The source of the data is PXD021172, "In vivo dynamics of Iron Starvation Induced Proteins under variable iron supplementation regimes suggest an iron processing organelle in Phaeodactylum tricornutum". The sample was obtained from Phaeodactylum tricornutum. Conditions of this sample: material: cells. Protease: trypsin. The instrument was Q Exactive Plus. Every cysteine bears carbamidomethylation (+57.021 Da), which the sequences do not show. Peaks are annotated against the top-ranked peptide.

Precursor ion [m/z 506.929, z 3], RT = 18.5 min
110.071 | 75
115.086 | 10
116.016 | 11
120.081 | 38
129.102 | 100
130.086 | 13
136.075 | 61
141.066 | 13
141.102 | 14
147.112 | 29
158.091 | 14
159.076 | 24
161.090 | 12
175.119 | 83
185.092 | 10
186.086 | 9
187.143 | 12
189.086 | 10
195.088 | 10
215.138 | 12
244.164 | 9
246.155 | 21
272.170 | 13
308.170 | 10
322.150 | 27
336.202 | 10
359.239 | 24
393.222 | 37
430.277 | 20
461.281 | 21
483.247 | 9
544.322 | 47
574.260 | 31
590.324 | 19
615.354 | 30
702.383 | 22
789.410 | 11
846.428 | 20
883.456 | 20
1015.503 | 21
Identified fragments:
m/z 158.091: y1-NH3
m/z 175.119: y1
m/z 246.155: y2
m/z 359.239: y3
m/z 430.277: y4
m/z 544.322: y5
m/z 574.260: b5
m/z 615.354: y6
m/z 702.383: y7
m/z 789.410: y8
m/z 846.428: y9
Plausible peptides:
1. KVEGCVGSSANALAR | near certain
Modifications: only the fixed ones
Chemical formula: C61H107N21O22S
Calculated monoisotopic mass: 1517.7620 Da
Share of listed intensity explained: 33%
From protein: Thioredoxin domain-containing protein (PHATRDRAFT_56519, B7G445)
Observed mass: 1517.765 Da
Residues the ladder does not order: K1-C5